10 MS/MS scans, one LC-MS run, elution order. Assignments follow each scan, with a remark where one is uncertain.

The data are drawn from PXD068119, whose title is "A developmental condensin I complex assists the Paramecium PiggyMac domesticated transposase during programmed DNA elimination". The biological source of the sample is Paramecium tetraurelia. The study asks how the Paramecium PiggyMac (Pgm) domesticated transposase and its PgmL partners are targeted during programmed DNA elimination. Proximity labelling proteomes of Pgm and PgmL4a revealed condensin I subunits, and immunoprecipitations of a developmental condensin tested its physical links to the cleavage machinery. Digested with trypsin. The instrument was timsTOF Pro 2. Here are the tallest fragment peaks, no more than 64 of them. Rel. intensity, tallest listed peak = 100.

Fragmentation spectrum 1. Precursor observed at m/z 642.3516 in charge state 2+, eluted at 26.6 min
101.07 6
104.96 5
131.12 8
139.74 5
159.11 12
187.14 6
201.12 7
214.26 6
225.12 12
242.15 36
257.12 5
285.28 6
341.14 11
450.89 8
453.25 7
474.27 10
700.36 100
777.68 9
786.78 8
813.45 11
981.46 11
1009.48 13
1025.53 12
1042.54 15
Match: IQQTLPQ[Deamidated]NVNK
Match confidence: 75%
Lower-ranked matches: IQQTLPQN[Deamidated]VNK, 10%; IQQTLPQNVN[Deamidated]K, 5%
The peaks do not settle the modification site.
Measured neutral mass: 1282.689 Da
Fragment ions for the leading candidate:
101.07 6 immonium Q
104.96 5 ?
131.12 8 ?
139.74 5 ?
159.11 12 ?
187.14 6 ?
201.12 7 ?
214.26 6 ?
225.12 12 b2-NH3
242.15 36 b2
257.12 5 int. QQ
285.28 6 ?
341.14 11 int. PQ[Deamidated]N
450.89 8 ?
453.25 7 b4-H2O
474.27 10 y4
700.36 100 y6
777.68 9 ?
786.78 8 ?
813.45 11 y7
981.46 11 ?
1009.48 13 ?
1025.53 12 y9-NH3
1042.54 15 y9

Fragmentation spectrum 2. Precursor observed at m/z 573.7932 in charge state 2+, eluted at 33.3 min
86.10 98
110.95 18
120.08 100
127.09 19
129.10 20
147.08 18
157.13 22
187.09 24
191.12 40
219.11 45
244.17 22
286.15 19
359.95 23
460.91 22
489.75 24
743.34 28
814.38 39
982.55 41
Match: FALAC[Carbamidomethyl]NPQPK at M+1
Match confidence: 85%
Molecular formula: C51H80N14O14S
Measured neutral mass: 1145.572 Da (M+1 peak)
Residues whose order the peaks leave open: F1-A2, C5-Q8, P9-K10
Fragment ions:
86.10 98 immonium L/I
110.95 18 ?
120.08 100 immonium F
127.09 19 ?
129.10 20 y1-H2O
147.08 18 ?
157.13 22 ?
187.09 24 ?
191.12 40 a2
219.11 45 b2
244.17 22 y2
286.15 19 ?
359.95 23 ?
460.91 22 ?
489.75 24 ?
743.34 28 y6
814.38 39 y7
982.55 41 ?

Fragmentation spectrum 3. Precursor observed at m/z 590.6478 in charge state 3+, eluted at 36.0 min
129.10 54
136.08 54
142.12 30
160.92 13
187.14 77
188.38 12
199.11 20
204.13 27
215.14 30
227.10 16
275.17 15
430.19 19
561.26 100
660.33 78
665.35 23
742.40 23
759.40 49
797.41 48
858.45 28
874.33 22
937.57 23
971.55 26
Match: ITPEKDDLVVVNQN[Deamidated]GK
Match confidence: 95%
Molecular formula: C76H128N20O28
Measured neutral mass: 1768.922 Da
Residues whose order the peaks leave open: I1-T2, P3-E4, K5-D7, N12-N14, G15-K16
Fragment ions:
129.10 54 y1-H2O
136.08 54 ?
142.12 30 ?
160.92 13 ?
187.14 77 a2
188.38 12 ?
199.11 20 int. TP
204.13 27 y2
215.14 30 b2
227.10 16 int. PE
275.17 15 ?
430.19 19 y4-NH3
561.26 100 y5
660.33 78 y6
665.35 23 y12(2+)
742.40 23 ?
759.40 49 y7
797.41 48 ?
858.45 28 y8
874.33 22 ?
937.57 23 ?
971.55 26 y9

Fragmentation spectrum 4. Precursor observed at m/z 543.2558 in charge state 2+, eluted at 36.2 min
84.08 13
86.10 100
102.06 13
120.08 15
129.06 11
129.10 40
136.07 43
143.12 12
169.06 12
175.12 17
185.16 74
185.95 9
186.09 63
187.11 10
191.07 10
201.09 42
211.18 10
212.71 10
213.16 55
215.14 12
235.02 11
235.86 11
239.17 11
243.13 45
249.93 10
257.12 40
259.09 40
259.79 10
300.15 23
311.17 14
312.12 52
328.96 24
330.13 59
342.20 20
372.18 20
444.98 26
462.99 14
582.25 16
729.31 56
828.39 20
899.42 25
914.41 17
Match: ANAVFDEYR at M+1
Match confidence: 99%
Molecular formula: C48H69N13O16
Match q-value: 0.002
Measured neutral mass: 1084.497 Da (M+1 peak)
Residues whose order the peaks leave open: A1-N2, D6-Y8
Fragment ions:
84.08 13 ?
86.10 100 ?
102.06 13 immonium E
120.08 15 immonium F
129.06 11 ?
129.10 40 ?
136.07 43 immonium Y
143.12 12 ?
169.06 12 b2-NH3
175.12 17 y1
185.16 74 ?
185.95 9 ?
186.09 63 b2
187.11 10 ?
191.07 10 ?
201.09 42 ?
211.18 10 ?
212.71 10 ?
213.16 55 ?
215.14 12 ?
235.02 11 ?
235.86 11 ?
239.17 11 ?
243.13 45 ?
249.93 10 ?
257.12 40 b3
259.09 40 ?
259.79 10 ?
300.15 23 ?
311.17 14 ?
312.12 52 ?
328.96 24 ?
330.13 59 ?
342.20 20 ?
372.18 20 ?
444.98 26 ?
462.99 14 ?
582.25 16 y4
729.31 56 y5
828.39 20 y6
899.42 25 y7
914.41 17 ?

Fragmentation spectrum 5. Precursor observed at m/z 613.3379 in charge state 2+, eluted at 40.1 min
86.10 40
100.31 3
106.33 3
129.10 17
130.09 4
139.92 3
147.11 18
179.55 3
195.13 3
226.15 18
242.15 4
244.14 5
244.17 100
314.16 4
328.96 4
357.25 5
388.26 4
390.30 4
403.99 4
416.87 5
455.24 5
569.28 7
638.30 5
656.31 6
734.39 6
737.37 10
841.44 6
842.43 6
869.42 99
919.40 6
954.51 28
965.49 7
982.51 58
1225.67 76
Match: [Carbamidomethyl]-HFLNSVNLPK
Match confidence: 40%
Lower-ranked matches: H[Carbamidomethyl]FLNSVNLPK, 35%
The peaks do not settle the modification site.
Measured neutral mass: 1224.661 Da
Fragment ions for the leading candidate:
86.10 40 immonium L/I
100.31 3 ?
106.33 3 ?
129.10 17 y1-H2O
130.09 4 y1-NH3
139.92 3 ?
147.11 18 y1
179.55 3 ?
195.13 3 ?
226.15 18 y2-H2O
242.15 4 ?
244.14 5 ?
244.17 100 y2
314.16 4 a2
328.96 4 ?
357.25 5 y3
388.26 4 ?
390.30 4 ?
403.99 4 ?
416.87 5 ?
455.24 5 b3
569.28 7 b4
638.30 5 b5-H2O
656.31 6 b5
734.39 6 ?
737.37 10 b6-H2O
841.44 6 ?
842.43 6 ?
869.42 99 b7
919.40 6 ?
954.51 28 a8
965.49 7 ?
982.51 58 b8
1225.67 76 prec

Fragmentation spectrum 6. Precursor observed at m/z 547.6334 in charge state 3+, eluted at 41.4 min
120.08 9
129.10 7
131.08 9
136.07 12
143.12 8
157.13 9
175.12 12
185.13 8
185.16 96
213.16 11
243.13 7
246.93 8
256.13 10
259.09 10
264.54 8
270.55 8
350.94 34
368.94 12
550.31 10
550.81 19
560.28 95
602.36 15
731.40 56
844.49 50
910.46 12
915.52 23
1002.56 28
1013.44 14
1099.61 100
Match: VIEEAPSALEE[Carbamidomethyl]KIR
Match confidence: 65%
Lower-ranked matches: VIEEAPSALEEK[Carbamidomethyl]IR, 5%
The peaks do not settle the modification site.
Measured neutral mass: 1639.878 Da
Fragment ions for the leading candidate:
120.08 9 ?
129.10 7 ?
131.08 9 ?
136.07 12 ?
143.12 8 ?
157.13 9 int. AL-CO
175.12 12 y1
185.13 8 int. AL
185.16 96 a2
213.16 11 b2
243.13 7 int. IE
246.93 8 ?
256.13 10 int. APS
259.09 10 int. EE
264.54 8 ?
270.55 8 ?
350.94 34 ?
368.94 12 ?
550.31 10 y9(2+)
550.81 19 ?
560.28 95 ?
602.36 15 y4
731.40 56 y5
844.49 50 y6
910.46 12 ?
915.52 23 y7
1002.56 28 y8
1013.44 14 ?
1099.61 100 y9

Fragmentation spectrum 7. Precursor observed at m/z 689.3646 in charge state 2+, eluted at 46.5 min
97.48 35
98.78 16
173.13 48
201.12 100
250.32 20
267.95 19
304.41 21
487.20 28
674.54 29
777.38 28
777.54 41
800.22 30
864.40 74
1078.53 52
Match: TVKEAALVDMGSR at M+1
Match confidence: 40%
Measured neutral mass: 1376.715 Da (M+1 peak)
Fragment ions:
97.48 35 ?
98.78 16 ?
173.13 48 a2
201.12 100 b2
250.32 20 ?
267.95 19 ?
304.41 21 ?
487.20 28 ?
674.54 29 ?
777.38 28 y7
777.54 41 ?
800.22 30 ?
864.40 74 ?
1078.53 52 ?

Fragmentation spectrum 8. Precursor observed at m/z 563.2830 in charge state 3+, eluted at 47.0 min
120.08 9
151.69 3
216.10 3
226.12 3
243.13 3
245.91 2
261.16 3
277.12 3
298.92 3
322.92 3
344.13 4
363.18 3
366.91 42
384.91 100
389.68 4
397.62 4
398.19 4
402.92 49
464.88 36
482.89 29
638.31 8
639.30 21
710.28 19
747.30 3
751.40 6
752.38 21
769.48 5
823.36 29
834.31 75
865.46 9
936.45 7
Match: SQEHNNLLIFETN[Deamidated]K
Match confidence: 65%
Measured neutral mass: 1686.827 Da
Fragment ions:
120.08 9 immonium F
151.69 3 ?
216.10 3 b2
226.12 3 ?
243.13 3 ?
245.91 2 ?
261.16 3 ?
277.12 3 ?
298.92 3 ?
322.92 3 ?
344.13 4 ?
363.18 3 y3
366.91 42 ?
384.91 100 ?
389.68 4 ?
397.62 4 ?
398.19 4 ?
402.92 49 ?
464.88 36 ?
482.89 29 ?
638.31 8 ?
639.30 21 y5
710.28 19 b6
747.30 3 ?
751.40 6 ?
752.38 21 y6
769.48 5 ?
823.36 29 b7
834.31 75 ?
865.46 9 y7
936.45 7 b8

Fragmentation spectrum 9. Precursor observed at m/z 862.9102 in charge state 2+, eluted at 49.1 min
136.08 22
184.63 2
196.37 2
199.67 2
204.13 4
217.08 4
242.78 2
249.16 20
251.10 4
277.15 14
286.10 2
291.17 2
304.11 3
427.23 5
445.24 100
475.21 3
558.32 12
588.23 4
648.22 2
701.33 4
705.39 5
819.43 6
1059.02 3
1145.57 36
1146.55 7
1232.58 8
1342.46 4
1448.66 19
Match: IYSESPNN[Deamidated]NFLPGSGK
Match confidence: 55%
Lower-ranked matches: IYSESPN[Deamidated]NNFLPGSGK, 30%; IYSESPNNN[Deamidated]FLPGSGK, 10%
The peaks do not settle the modification site.
Measured neutral mass: 1723.806 Da
Fragment ions for the leading candidate:
136.08 22 immonium Y
184.63 2 ?
196.37 2 ?
199.67 2 ?
204.13 4 y2
217.08 4 int. SE
242.78 2 ?
249.16 20 a2
251.10 4 int. YS
277.15 14 b2
286.10 2 int. SES-H2O
291.17 2 y3
304.11 3 int. SES
427.23 5 y5-H2O
445.24 100 y5
475.21 3 b4-H2O
558.32 12 y6
588.23 4 ?
648.22 2 ?
701.33 4 ?
705.39 5 y7
819.43 6 y8
1059.02 3 ?
1145.57 36 y11
1146.55 7 ?
1232.58 8 y12
1342.46 4 ?
1448.66 19 y14

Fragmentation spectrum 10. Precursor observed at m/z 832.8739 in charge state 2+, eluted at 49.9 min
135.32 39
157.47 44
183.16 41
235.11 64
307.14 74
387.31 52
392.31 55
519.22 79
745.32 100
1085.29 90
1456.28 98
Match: YALSC[Carbamidomethyl]NPLPEPDC[Carbamidomethyl]K at M+1
Match confidence: 70%
Lower-ranked matches: YALSC[Carbamidomethyl]N[Deamidated]PLPEPDC[Carbamidomethyl]K, 10%
Either deamidation, or the instrument picked a heavier isotope.
Measured neutral mass: 1663.733 Da (M+1 peak)
Fragment ions for the leading candidate:
135.32 39 ?
157.47 44 ?
183.16 41 ?
235.11 64 b2
307.14 74 y2
387.31 52 ?
392.31 55 ?
519.22 79 y4
745.32 100 y6
1085.29 90 ?
1456.28 98 ?